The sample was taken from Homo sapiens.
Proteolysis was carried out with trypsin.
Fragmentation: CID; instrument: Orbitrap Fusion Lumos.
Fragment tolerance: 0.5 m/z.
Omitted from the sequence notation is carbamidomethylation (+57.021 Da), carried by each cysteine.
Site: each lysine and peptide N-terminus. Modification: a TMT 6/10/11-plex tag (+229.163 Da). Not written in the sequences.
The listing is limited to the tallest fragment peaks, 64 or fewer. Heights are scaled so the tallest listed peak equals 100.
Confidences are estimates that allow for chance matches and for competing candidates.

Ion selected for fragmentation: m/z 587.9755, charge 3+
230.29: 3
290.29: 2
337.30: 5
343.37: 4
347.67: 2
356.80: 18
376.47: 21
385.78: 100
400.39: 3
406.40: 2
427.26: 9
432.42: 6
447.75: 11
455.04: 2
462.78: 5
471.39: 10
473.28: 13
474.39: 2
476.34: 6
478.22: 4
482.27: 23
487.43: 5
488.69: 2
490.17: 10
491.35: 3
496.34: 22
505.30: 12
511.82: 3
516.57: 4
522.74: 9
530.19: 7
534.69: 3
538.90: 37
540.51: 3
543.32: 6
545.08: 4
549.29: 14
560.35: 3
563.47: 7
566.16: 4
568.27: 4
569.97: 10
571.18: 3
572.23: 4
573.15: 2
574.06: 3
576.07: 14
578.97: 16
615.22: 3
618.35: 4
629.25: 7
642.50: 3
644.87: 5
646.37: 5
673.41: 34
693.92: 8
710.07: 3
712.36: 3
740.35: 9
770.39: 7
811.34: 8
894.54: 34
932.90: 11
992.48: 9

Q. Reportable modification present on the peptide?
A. Yes. What should be reported: phosphorylation on T8.

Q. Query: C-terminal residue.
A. The residue is lysine (K).

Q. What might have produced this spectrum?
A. VAAPGDAT[Phospho]PPAEK [confident, 99%]

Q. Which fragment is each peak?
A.
376.47,y1
505.30,y2
673.41,y4
770.39,y5
385.78,y5(2+)
476.34,y6(2+)
511.82,y7(2+)
646.37,y10(2+)
400.39,b2
471.39,b3
568.27,b4
740.35,b6
811.34,b7
992.48,b8
693.92,b12(2+)
427.26,y6-H3PO4(2+)
462.78,y7-H3PO4(2+)
894.54,b8-H3PO4
447.75,b8-H3PO4(2+)
496.34,b9-H3PO4(2+)
644.87,b12-H3PO4(2+)

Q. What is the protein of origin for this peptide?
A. Serine/threonine-protein phosphatase 1 regulatory subunit 10 (PPP1R10, Q96QC0), residues 249 to 261.